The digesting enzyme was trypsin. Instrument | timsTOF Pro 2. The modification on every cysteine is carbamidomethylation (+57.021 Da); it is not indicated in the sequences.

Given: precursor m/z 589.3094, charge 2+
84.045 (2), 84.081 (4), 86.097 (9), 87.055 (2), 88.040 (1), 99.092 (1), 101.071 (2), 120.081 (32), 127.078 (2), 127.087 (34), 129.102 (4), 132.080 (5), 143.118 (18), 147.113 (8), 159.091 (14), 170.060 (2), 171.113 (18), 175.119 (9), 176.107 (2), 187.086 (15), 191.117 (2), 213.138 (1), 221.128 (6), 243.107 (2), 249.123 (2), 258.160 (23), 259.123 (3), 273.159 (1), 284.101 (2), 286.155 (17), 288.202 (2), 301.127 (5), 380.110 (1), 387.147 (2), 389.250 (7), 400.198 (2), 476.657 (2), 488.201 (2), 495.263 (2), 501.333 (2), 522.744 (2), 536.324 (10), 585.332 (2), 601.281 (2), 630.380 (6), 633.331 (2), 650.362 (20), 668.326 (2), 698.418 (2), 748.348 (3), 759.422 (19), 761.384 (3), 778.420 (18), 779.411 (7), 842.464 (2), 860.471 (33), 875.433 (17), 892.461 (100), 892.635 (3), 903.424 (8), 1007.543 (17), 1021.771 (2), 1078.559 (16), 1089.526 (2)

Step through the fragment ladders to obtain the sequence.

The precursor's neutral mass is 1176.604 Da, given m/z 589.3094 and charge 2+.

The y series is read from the C-terminus and starts from water plus a proton (19.018):
y1 175.119: +156.101 = R
y2 288.202: +113.083 = L/I
y3 389.250: +101.048 = T
y4 536.324: +147.074 = F
y5 650.362: +114.038 = N
y6 778.420: +128.058 = Q
y7 892.461: +114.041 = N
From the last y ion up to MH+: 285.15 = maybe E + R, or V + W; order not shown

Stepping through the b ions from the N-terminus, beginning from a proton (1.007):
b2 286.155: +285.148 = maybe E + R, or V + W; order not shown
b3 400.198: +114.043 = N

So far the sequence reads (285.148 Da)NQNFTLR, with masses in place of the unread parts. Any L could be I.

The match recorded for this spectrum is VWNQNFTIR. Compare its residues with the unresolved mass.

VW accounts for the 285.148 gap (calc. 285.148).
Calculated mass 1176.604 Da; observed 1176.604 Da.

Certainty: confident, 99%
Matched peaks: 892.461 y7+; 120.081 imm(F); 258.160 a2+; 650.362 y5+; 778.420 y6+; 875.433 y7-NH3+; 286.155 b2+; 159.091 imm(W); 536.324 y4+; 175.119 y1+; 86.097 imm(L/I); 389.250 y3+; 221.128 int. FT-CO; 301.127 int. WN; 761.384 y6-NH3+; 101.071 imm(Q); 400.198 b3+; 87.055 imm(N); 249.123 int. FT; 633.331 y5-NH3+; 288.202 y2+; 243.107 int. NQ; 84.045 imm(Q-NH3)